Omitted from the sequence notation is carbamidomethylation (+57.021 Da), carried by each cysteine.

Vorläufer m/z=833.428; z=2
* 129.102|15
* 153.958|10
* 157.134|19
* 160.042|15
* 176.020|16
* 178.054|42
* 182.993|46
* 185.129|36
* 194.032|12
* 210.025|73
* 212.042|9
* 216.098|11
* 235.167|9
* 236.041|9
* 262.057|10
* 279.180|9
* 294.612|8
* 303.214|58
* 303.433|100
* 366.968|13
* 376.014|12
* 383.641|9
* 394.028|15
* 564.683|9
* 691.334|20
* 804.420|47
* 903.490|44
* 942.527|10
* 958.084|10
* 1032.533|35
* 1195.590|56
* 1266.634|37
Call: AISQAYEVLSDADKR
ID confidence: very strong
Modified residues: none | Theoretical neutral mass: 1664.8370 Da | Explained intensity: 44% | Backbone bonds with an ion: 8 of 14 | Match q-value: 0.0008 | Source protein: Uncharacterized protein (Dvir\GJ10422, B4M6B5) | Location: 47-61 | Measured neutral mass: 1664.841 Da | Residues the ladder does not order: A1-I2, S3-Q4, S10-D13, K14-R15
Fragment ions:
* 129.102|15 unknown
* 153.958|10 unknown
* 157.134|19 a2
* 160.042|15 unknown
* 176.020|16 unknown
* 178.054|42 unknown
* 182.993|46 unknown
* 185.129|36 b2
* 194.032|12 unknown
* 210.025|73 unknown
* 212.042|9 unknown
* 216.098|11 internal SQ
* 235.167|9 unknown
* 236.041|9 unknown
* 262.057|10 unknown
* 279.180|9 unknown
* 294.612|8 unknown
* 303.214|58 y2
* 303.433|100 unknown
* 366.968|13 unknown
* 376.014|12 unknown
* 383.641|9 unknown
* 394.028|15 unknown
* 564.683|9 unknown
* 691.334|20 y6
* 804.420|47 y7
* 903.490|44 y8
* 942.527|10 unknown
* 958.084|10 unknown
* 1032.533|35 y9
* 1195.590|56 y10
* 1266.634|37 y11

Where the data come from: organism=Drosophila virilis. Recorded for this sample: treatment: FLAG pull-down of MSL2vir-FLAG; extract: anti-FLAG affinity purification, on-bead tryptic digest. The digest was prepared with trypsin. Measured on Q Exactive HF (HCD).